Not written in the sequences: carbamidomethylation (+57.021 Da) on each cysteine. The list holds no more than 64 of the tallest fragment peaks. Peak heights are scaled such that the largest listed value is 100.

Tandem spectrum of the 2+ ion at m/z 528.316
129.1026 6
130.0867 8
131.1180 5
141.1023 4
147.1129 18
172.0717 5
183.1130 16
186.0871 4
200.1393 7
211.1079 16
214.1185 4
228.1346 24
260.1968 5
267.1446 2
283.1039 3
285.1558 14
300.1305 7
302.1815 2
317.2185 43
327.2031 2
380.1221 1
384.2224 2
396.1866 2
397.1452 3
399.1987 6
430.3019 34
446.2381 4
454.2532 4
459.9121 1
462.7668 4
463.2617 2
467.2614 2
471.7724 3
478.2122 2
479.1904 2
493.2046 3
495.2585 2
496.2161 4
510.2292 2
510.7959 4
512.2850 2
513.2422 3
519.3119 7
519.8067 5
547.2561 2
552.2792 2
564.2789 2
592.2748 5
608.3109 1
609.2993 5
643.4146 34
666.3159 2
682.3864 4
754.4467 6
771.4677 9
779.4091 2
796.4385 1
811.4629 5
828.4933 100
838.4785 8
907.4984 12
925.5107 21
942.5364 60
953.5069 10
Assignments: 147.11 y1 +K, 260.20 y2 +L, 317.22 y3 +G, 430.30 y4 +I, 643.41 y6 +NV, 771.47 y7 +Q, 828.49 y8 +G, 942.54 y9 +N, 471.77 y9(2+), 228.13 b2 +IN, 285.16 b3 +G, 796.44 b8, 129.10 y1-H2O, 130.09 y1-NH3, 754.45 y7-NH3, 811.46 y8-NH3, 925.51 y9-NH3, 463.26 y9-NH3(2+), 211.11 b2-NH3, 267.14 b3-H2O, 396.19 b4-NH3, 510.23 b5-NH3, 608.31 b6-H2O, 609.30 b6-NH3, 779.41 b8-NH3, 200.14 a2, 519.31 precursor-H2O(2+), 172.07 int. NG, 186.09 int. GQ, 214.12 int. NV, 300.13 int. NGQ, 327.20 int. NVI, 384.22 int. NVIG, 399.20 int. GQNV
Possible identities:
#1 INGQNVIGLK [0.99]
Elemental formula: C46H82N14O14
Calculated monoisotopic mass: 1054.6135 Da
Source protein: Syntenin-1 (SDCBP, O00560)
Species: Homo sapiens

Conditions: Sample: Homo sapiens. Fragmentation was done with HCD.